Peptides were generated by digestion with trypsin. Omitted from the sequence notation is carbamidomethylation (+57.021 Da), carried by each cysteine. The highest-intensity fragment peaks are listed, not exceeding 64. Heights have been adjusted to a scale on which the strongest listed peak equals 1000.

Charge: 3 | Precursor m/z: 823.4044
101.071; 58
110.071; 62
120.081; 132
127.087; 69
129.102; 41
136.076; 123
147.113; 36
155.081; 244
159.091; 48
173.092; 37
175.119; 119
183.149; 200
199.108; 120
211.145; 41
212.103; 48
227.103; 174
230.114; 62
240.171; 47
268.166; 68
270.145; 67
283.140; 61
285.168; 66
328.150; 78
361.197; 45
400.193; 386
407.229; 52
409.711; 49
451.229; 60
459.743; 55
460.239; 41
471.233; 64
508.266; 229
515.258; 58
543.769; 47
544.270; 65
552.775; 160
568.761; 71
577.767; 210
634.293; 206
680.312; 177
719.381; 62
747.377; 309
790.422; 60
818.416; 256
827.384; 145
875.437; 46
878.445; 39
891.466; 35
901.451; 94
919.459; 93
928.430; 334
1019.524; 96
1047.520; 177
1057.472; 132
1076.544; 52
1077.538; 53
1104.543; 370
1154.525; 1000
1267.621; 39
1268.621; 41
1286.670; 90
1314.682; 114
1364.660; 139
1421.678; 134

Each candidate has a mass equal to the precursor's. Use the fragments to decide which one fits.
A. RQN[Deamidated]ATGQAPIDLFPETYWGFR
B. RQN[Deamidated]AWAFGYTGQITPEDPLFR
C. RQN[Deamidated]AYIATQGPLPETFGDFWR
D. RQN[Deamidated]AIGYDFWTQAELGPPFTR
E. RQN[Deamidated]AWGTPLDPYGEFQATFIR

C, namely RQN[Deamidated]AYIATQGPLPETFGDFWR. The b and y ion matches total 4 for A, 4 for B, 25 for C, 4 for D and 4 for E.

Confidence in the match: 95%
Ion assignments: immonium Q (101.071) | immonium F (120.081) | int. GP-CO (127.087) | immonium Y (136.076) | int. GP (155.081) | immonium W (159.091) | int. AT (173.092) | y1 (175.119) | int. PL-CO (183.149) | int. PE-CO (199.108) | int. PL (211.145) | int. TQ-H2O (212.103) | int. PE (227.103) | int. TQ (230.114) | int. GPL (268.166) | int. QGP (283.140) | b2 (285.168) | int. PET (328.150) | y2 (361.197) | b3 (400.193) | b7 2+ (409.711) | b8-H2O 2+ (451.229) | b8 2+ (460.239) | b4 (471.233) | y3 (508.266) | b9-H2O 2+ (515.258) | b10-H2O 2+ (543.769) | b10 2+ (552.775) | y9-H2O 2+ (568.761) | y9 2+ (577.767) | b5 (634.293) | y5 (680.312) | a6 (719.381) | b6 (747.377) | a7 (790.422) | b7 (818.416) | y6 (827.384) | a8 (891.466) | b8-H2O (901.451) | b8 (919.459) | y7 (928.430) | a9 (1019.524) | b9 (1047.520) | y8 (1057.472) | a10 (1076.544) | a10 iso1 (1077.538) | b10 (1104.543) | y9 (1154.525) | y10 (1267.621) | y10 iso1 (1268.621) | b12 (1314.682) | y11 (1364.660) | y12 (1421.678)